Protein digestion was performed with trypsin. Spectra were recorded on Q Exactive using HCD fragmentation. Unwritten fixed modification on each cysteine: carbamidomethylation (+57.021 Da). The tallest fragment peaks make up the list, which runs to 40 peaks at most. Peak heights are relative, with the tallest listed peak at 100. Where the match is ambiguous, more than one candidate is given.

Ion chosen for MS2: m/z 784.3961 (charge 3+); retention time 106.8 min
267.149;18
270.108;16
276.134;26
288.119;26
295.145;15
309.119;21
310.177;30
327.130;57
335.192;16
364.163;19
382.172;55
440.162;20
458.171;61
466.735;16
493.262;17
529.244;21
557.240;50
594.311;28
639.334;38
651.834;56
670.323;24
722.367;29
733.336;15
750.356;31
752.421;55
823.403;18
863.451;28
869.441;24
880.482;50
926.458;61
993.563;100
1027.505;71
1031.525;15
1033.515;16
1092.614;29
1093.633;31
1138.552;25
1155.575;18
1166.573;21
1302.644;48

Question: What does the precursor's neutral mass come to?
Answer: By the relation M = (m/z − 1.00728) × 3, M is 2350.166 Da.

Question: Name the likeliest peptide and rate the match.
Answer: FFNQNVISVFQTGFQTSASTK
Chance of being right: 0.99
Could also be: none found

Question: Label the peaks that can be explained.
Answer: 335.192 [y3], 493.262 [y5], 594.311 [y6], 722.367 [y7], 869.441 [y8], 926.458 [y9], 1027.505 [y10], 1155.575 [y11], 1302.644 [y12], 295.145 [b2], 750.356 [b6], 863.451 [b7], 1138.552 [y11-NH3], 733.336 [b6-NH3], 1031.525 [b9-H2O], 267.149 [a2]

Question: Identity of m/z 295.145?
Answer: At m/z 295.145: b2, corresponding to the first 2 residues (FF), charge 1+.